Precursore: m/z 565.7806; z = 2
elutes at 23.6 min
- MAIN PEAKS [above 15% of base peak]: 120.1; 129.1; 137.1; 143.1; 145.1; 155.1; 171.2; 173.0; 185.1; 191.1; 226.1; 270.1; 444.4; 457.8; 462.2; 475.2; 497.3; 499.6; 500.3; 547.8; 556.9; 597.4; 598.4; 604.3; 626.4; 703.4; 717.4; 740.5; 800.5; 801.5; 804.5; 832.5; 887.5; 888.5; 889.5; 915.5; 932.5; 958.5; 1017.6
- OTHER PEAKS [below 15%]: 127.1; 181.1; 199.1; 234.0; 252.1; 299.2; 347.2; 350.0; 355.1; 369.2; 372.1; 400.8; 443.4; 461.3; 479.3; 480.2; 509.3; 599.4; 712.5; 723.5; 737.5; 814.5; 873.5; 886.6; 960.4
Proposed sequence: ATAFNEQVDK[+8.0142]
Confidence in the match: near certain
Next best: none found
PTMs: a heavy SILAC label on K10 | Precursor mass error: -2.5 ppm | Bond coverage: 8 of 9 | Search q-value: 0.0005 | Protein's organism: Homo sapiens | Measured neutral mass: 1129.547 Da
Fragment assignments:
- Imm-F, 120.1
- y1-H2O+, 137.1
- a2+, 145.1
- y1+, 155.1
- b2+, 173.0
- b3-H2O+, 226.1
- y2-H2O+, 252.1
- y2+, 270.1
- y3+, 369.2
- y7++, 444.4
- y4-H2O+, 479.3
- y4-NH3+ or y8++, 480.2
- y4+, 497.3
- precursor-H2O++, 556.9
- y5+, 626.4
- y6+, 740.5
- y7+, 887.5
- y7+ isotope, 888.5
- y8+, 958.5

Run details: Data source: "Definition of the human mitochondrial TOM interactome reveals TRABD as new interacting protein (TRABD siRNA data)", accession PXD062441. The biological material was derived from Homo sapiens. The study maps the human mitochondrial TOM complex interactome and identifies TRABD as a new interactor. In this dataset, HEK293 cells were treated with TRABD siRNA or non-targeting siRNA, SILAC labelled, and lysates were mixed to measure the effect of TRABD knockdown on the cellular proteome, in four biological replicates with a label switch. Recorded for this sample: strain: HEK293 Flp-In T-REx; material: whole cell lysate; medium: SILAC DMEM high glucose with 10% dialyzed FBS; time: 72 h after siRNA transfection; silac mix: TRABD siRNA versus non-targeting siRNA. Digest: trypsin. Precursors were fragmented using HCD; instrument: Orbitrap Ascend. Low-resolution MS/MS; allow 0.5 m/z on fragment masses.